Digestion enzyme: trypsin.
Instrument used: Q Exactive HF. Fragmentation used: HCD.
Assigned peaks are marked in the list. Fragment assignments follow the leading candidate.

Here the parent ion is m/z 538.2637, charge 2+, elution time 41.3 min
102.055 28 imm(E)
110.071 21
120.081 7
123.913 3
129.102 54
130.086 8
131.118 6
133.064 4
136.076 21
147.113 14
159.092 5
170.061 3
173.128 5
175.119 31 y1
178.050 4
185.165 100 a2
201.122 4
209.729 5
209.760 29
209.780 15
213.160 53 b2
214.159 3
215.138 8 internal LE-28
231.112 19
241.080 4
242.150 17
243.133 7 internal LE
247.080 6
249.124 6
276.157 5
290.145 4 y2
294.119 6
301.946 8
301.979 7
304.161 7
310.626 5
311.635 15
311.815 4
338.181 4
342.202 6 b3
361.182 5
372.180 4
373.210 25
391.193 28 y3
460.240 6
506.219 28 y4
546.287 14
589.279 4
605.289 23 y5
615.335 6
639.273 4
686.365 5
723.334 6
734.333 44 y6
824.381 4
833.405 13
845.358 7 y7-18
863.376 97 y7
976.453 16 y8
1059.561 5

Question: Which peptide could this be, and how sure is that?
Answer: VLEEVDTDR (0.90)

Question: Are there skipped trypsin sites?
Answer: No site was missed.

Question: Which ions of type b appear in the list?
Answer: b2 and b3.

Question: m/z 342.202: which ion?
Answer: That's b3 at m/z 342.202, in other words the first 3 residues (VLE), charge 1+.